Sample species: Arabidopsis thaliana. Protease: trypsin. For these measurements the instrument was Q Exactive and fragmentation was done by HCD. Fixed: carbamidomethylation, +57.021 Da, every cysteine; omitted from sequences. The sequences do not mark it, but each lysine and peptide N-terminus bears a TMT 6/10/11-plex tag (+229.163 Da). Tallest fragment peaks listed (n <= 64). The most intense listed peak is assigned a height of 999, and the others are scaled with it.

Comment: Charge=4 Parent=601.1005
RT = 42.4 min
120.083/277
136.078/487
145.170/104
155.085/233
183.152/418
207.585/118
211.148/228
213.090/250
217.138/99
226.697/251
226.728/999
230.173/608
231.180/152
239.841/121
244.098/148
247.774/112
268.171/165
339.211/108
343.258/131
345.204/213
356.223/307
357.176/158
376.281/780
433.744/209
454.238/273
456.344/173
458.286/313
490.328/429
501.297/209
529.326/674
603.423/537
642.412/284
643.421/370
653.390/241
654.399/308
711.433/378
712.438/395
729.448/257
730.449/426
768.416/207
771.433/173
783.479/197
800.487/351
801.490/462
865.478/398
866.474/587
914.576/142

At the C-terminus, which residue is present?
Lysine, i.e. K.

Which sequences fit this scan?
DIAISAIGPIQDLPDYNK
Chance of being right: 99%

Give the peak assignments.
immonium Y = 136.078 | tag ion = 230.173 | tag ion+i = 231.180 | int(IGP) = 268.171 | int(PIQ) = 339.211 | b1 = 345.204 | int(IQD) = 357.176 | y1 = 376.281 | int(PIQD) = 454.238 | b2 = 458.286 | y2 = 490.328 | b3 = 529.326 | b4 = 642.412 | y3 = 653.390 | b5-H2O = 711.433 | b5 = 729.448 | y4 = 768.416 | b6 = 800.487 | y5 = 865.478

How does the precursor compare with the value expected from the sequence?
The expected m/z is 601.0899, making the error +17.6 ppm.

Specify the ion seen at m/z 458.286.
The ion at m/z 458.286 is b2, corresponding to the first 2 residues (DI), charge 1+.